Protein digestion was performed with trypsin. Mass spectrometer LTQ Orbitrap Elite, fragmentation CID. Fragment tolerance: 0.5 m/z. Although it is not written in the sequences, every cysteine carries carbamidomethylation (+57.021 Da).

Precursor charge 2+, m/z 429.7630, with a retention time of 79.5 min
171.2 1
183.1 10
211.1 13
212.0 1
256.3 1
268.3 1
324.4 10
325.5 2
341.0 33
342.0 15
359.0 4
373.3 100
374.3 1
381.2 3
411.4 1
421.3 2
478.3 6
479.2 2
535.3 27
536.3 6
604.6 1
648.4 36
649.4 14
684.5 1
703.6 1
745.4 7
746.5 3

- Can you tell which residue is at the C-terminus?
  The residue is arginine (R).

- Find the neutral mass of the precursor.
  857.511 Da; that is (m/z − 1.00728) times 2.

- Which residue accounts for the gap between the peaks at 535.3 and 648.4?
  The residue matching the gap of 113.1 is leucine or isoleucine (L/I), residue mass 113.1.

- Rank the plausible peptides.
  LPLGGFVR (confident, 99%)

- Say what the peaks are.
  y7^2 = 373.3; y6 = 648.4; y5 = 535.3; y6 isotope = 649.4; b2 = 211.1; b3 or y6^2 = 324.4; a2 = 183.1; y7 = 745.4; y4 = 478.3; y5 isotope = 536.3; y7 isotope = 746.5; b4 = 381.2; y3 = 421.3; y4 isotope = 479.2

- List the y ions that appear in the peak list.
  y3, y4, y5, y6 and y7.

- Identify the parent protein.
  Zinc metalloprotease (HNR31_000727, A0A7V9Z4L1), residues 59 to 66.